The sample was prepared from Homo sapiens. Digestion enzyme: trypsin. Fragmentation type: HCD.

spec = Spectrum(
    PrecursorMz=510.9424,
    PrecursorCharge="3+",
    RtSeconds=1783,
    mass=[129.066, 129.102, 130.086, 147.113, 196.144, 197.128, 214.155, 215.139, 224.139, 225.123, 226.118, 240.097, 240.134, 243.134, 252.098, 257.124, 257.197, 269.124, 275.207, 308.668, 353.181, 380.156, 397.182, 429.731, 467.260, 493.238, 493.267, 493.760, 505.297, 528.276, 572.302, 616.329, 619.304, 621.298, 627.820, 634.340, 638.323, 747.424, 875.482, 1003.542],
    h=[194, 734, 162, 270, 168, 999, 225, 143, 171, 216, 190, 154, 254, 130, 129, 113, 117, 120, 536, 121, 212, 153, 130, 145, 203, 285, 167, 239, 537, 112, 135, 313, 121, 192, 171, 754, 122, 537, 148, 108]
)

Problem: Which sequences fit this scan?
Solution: Q[Deamidated]LERQQLETEKK (90%) / QLER[Deamidated]QQLETEKK (10%)

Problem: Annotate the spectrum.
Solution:
y(5) 634.34
y(1)-H2O 129.10
y(4) 505.30
y(6) 747.42
y(2) 275.21
y(5)-H2O 616.33
y(1) 147.11
y(8)-NH3^2+ 493.76
b(2)-H2O 225.12
y(8)-H2O^2+ 493.27
y(1)-NH3 130.09
y(7) 875.48
y(7)-NH3^2+ 429.73
a(2) 215.14
b(2) 243.13
b(5)-H2O 638.32
y(5)-H2O^2+ 308.67
y(2)-H2O 257.20
QQ internal 257.12
b(4) 528.28
y(8) 1003.54

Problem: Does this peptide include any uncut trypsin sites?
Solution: It contains 2, located after R4 and K11.

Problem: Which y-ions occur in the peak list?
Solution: y1, y2, y4, y5, y6, y7 and y8.

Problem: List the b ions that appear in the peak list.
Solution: b2 and b4.